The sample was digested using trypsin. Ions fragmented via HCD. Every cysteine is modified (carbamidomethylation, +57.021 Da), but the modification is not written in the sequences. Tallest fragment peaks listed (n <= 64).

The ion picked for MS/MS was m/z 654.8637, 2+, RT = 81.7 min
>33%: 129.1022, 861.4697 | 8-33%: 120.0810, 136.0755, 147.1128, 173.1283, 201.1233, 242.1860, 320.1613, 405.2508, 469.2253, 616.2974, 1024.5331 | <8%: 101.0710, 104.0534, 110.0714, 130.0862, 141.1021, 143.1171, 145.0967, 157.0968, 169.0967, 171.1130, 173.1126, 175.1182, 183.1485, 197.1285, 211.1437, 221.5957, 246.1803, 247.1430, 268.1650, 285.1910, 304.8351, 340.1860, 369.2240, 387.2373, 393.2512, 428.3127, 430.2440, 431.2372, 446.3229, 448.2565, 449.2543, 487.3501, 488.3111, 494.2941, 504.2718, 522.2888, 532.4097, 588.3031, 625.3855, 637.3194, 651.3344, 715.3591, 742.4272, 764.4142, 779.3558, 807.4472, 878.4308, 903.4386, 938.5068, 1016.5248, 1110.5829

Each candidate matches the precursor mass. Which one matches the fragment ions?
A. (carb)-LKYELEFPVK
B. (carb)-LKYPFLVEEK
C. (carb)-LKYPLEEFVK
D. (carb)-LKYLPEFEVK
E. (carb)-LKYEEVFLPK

C, peptide (carb)-LKYPLEEFVK.

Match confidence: confident
Peak identities: 147.11: y1; 246.18: y2; 393.25: y3; 522.29: y4; 651.33: y5; 764.41: y6; 861.47: y7; 431.24: y7++; 1024.53: y8; 157.10: b1; 285.19: b2; 448.26: b3; 130.09: y1-NH3; 268.17: b2-NH3; 430.24: b3-H2O; 129.10: a1; 183.15: internal PL-CO; 211.14: internal PL; 247.14: internal FV; 340.19: internal PLE; 469.23: internal PLEE; 616.30: internal PLEEF; 120.08: F immonium; 136.08: Y immonium